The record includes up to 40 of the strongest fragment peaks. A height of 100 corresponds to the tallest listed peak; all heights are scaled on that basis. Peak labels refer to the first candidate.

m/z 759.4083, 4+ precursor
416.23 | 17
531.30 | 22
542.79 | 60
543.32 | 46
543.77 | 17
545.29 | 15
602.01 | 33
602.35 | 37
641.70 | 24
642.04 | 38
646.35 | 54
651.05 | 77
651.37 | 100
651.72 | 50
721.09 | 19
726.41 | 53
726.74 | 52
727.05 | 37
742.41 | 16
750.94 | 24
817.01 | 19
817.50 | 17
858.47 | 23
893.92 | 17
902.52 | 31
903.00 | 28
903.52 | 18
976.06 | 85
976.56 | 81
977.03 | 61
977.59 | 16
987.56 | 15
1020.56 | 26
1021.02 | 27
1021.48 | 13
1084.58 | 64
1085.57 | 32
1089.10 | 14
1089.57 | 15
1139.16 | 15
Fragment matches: 416.23 y4+ | 531.30 y5+ | 646.35 y6+ | 858.47 y8+ | 987.56 y9+ | 1084.58 y10+ | 542.79 y10++ | 817.01 b16++ | 545.29 b16+++ | 902.52 b18++ | 602.35 b18+++ | 976.06 b19++ | 651.37 b19+++ | 1089.57 b21++ | 726.41 b21+++ | 1085.57 y10+ 13C
Candidate: PSATPLLLGVHAHQPIGNFPEVIDDAVAR
Confidence: very likely
Calculated monoisotopic mass: 3033.6036 Da
Precursor mass error: +0.2 ppm
Intensity explained: 46%
Bonds covered: 8 of 28
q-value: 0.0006
Protein match: Glycosyl hydrolase (BAE27_08800, A0A1E7YM32)
Observed mass: 3033.604 Da
Residues the ladder does not order: P1-I16, G17-N18, V22-I23, A26-R29

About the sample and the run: Species sampled: Acidithiobacillus caldus. Recorded for this sample: material: planktonic cells. Cleavage enzyme: trypsin. MS instrument: LTQ Orbitrap Elite. Fragment masses are of low resolution, good to about 0.5 m/z.